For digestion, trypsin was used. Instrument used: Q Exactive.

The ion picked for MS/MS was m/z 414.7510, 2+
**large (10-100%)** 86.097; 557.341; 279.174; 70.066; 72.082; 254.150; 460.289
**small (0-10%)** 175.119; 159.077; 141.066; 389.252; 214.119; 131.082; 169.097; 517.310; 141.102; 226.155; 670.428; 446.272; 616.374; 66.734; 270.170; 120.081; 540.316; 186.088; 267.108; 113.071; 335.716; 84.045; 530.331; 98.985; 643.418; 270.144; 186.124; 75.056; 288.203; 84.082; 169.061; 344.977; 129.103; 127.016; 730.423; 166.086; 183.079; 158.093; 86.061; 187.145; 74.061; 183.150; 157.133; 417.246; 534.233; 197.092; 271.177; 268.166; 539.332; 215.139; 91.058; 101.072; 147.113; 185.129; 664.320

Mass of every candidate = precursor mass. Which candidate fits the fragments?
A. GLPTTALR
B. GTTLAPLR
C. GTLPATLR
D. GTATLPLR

C, which is GTLPATLR. b and y ions matched in the spectrum: 4 for A, 5 for B, 9 for C and 5 for D.

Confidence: 0.99
Ions assigned: 70.066 [imm. P], 74.061 [imm. T], 86.097 [imm. L/I], 131.082 [a(2)], 141.066 [b(2)-H2O], 141.102 [internal-PA-CO], 158.093 [y(1)-NH3], 159.077 [b(2)], 169.097 [internal-PA], 175.119 [y(1)], 187.145 [internal-TL-CO], 215.139 [internal-TL], 254.150 [b(3)-H2O], 270.144 [internal-PAT], 270.170 [y(5)-H2O++], 271.177 [y(2)-NH3], 279.174 [y(5)++], 288.203 [y(2)], 335.716 [y(6)++], 389.252 [y(3)], 460.289 [y(4)], 539.332 [y(5)-H2O], 540.316 [y(5)-NH3], 557.341 [y(5)], 670.428 [y(6)]